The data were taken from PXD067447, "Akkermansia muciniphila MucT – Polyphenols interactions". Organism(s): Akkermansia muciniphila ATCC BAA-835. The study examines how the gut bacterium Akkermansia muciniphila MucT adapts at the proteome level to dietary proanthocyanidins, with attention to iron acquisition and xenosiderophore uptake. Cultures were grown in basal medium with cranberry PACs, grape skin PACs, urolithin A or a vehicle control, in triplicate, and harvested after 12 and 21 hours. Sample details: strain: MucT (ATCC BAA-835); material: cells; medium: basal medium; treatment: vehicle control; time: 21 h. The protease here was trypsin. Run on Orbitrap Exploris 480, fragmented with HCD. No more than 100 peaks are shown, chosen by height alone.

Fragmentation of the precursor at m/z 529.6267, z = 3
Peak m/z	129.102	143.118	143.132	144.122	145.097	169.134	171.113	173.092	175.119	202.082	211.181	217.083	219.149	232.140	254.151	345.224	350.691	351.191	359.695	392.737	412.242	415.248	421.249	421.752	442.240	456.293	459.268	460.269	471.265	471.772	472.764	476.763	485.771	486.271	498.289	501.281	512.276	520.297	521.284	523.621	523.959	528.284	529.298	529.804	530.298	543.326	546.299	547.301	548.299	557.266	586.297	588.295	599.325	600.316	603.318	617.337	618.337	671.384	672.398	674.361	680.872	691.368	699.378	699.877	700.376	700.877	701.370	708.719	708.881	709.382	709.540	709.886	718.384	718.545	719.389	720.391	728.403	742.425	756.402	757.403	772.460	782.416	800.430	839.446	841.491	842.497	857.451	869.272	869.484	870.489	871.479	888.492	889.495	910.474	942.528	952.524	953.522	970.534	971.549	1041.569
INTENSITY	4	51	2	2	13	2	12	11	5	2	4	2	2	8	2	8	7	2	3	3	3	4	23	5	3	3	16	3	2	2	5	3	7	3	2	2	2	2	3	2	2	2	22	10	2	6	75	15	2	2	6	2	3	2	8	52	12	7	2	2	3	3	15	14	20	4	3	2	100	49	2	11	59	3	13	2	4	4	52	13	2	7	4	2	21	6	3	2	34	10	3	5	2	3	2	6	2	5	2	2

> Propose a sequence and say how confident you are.
GLGSRVEGITASNLGR (confident, 99%)

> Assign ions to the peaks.
- 708.881: y14++
- 546.299: y5
- 718.384: y7
- 756.402: b8
- 617.337: y6
- 143.118: a2
- 709.382: y14++ M+1
- 869.484: b9
- 841.491: a9
- 700.376: y7-H2O
- 459.268: y4
- 699.378: b7
- 547.301: y5 M+1
- 719.389: y7 M+1
- 145.097: internal-TA-CO
- 757.403: b8 M+1
- 171.113: b2
- 618.337: y6 M+1
- 173.092: internal-TA
- 709.886: y14++ M+2
- 870.489: b9 M+1
- 345.224: y3
- 232.140: y2
- 485.771: b10++
- 671.384: a7
- 350.691: y7-H2O++
- 842.497: a9 M+1
- 952.524: b10-H2O
- 970.534: b10
- 175.119: y1
- 888.492: y9
- 728.403: a8
- 486.271: b10++ M+1
- 521.284: b11++
- 442.240: y4-NH3
- 460.269: y4 M+1
- 359.695: y7++
- 476.763: b10-H2O++
- 599.325: y6-H2O
- 523.621: prec-H2O+++
- 953.522: b10-H2O M+1
- 600.316: y6-NH3
- 889.495: y9 M+1
- 351.191: y7-H2O++ M+1
- 471.265: b5
- 1041.569: b11
- 202.082: internal-SN
- 144.122: a2 M+1
- 523.959: prec-H2O+++ M+1
- 548.299: y5 M+2
- 720.391: y7 M+2

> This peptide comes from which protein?
Uncharacterized protein (Amuc_0464, B2UNJ0), residues 97 to 112.

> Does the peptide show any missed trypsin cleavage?
1: after R5.

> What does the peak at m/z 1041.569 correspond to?
The peak at m/z 1041.569 comes from b11, that is, the first 11 residues (GLGSRVEGITA), charge 1+.

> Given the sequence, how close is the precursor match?
Since the calculated m/z is 529.6251, the error works out to +2.9 ppm.